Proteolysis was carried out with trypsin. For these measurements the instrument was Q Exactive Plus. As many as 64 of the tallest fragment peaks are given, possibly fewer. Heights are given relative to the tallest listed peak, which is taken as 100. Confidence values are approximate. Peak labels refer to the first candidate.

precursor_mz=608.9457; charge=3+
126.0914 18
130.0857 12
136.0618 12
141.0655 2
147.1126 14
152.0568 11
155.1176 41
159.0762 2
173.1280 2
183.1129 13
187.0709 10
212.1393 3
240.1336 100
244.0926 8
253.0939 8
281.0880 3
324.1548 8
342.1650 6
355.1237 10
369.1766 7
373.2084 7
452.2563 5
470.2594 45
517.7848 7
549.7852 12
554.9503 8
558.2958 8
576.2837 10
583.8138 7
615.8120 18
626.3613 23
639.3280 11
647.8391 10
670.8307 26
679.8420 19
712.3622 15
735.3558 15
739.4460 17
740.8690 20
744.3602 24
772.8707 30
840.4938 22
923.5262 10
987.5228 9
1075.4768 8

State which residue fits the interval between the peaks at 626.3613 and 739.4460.
A gap of 113.0847 fits leucine or isoleucine (L/I), residue mass 113.0841.

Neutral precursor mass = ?
Using (m/z − 1.00728) × 3, the mass is 1823.815 Da.

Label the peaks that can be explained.
147.1126  y1 +K
373.2084  y3 +PE
470.2594  y4 +P
626.3613  y5 +R
739.4460  y6 +L
840.4938  y7 +T
987.5228  y8 +M[+15.9949]
558.2958  y9++ +Q
615.8120  y10++ +D
679.8420  y11++ +Q
744.3602  y12++ +E
772.8707  y13++ +G
281.0880  b2 +S[+79.9663]L
130.0857  y1-NH3
923.5262  y8-CH4SO
549.7852  y9-NH3++
583.8138  y10-CH4SO++
647.8391  y11-CH4SO++
670.8307  y11-H2O++
712.3622  y12-CH4SO++
735.3558  y12-H2O++
740.8690  y13-CH4SO++
183.1129  b2-H3PO4
240.1336  b3-H3PO4
369.1766  b4-H3PO4
253.0939  a2
576.2837  p-H3PO4+++
159.0762  internal GE-CO
187.0709  internal GE
244.0926  internal QD
324.1548  internal PPE

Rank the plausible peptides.
S[+79.9663]LGEQDQM[+15.9949]TLRPPEK [99%]

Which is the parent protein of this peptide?
Nestin (NES, P48681), residues 768 to 782.